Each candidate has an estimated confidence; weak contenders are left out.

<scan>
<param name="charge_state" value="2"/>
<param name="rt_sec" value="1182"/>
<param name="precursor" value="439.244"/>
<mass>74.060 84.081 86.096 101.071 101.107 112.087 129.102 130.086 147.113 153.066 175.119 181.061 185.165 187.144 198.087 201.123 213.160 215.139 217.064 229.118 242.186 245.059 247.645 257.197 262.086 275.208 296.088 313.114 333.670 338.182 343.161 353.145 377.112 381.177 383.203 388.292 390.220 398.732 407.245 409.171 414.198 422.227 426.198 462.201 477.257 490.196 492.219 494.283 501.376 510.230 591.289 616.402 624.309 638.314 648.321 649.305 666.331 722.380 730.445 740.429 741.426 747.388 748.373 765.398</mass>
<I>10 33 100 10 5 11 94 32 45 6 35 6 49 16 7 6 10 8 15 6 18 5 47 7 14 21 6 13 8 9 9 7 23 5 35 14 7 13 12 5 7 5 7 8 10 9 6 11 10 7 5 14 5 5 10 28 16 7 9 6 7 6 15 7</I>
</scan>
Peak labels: 84.081 is imm(K-NH3), 86.096 is imm(L/I), 101.107 is imm(K), 129.102 is y1-H2O, 130.086 is y1-NH3, 147.113 is y1, 198.087 is b2-CH4SO, 245.059 is b2-NH3, 257.197 is y2-H2O, 262.086 is b2, 275.208 is y2, 313.114 is b3-CH4SO, 343.161 is int. NDI, 377.112 is b3, 388.292 is y3, 407.245 is precursor-CH4SO(2+), 426.198 is b4-CH4SO, 462.201 is a4, 490.196 is b4, 501.376 is y4, 616.402 is y5, 730.445 is y6
First choice: M(ox)NDILKK 0.99
Molecular formula: C37H68N10O12S
Share of listed intensity explained: 49%
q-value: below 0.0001
Protein's organism: Prevotella intermedia
Order not shown by the fragments: none

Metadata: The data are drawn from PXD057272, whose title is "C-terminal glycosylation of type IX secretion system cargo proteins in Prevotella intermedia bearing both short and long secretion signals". The sample under study is from Prevotella intermedia ATCC 25611 = DSM 20706. Sample details: strain: ATCC 25611; medium: brain-heart infusion and tryptic soy broth with hemin, vitamin K and cysteine; time: 24 h growth. Enzymatic digestion was performed using trypsin. Which instrument? Orbitrap Fusion Lumos.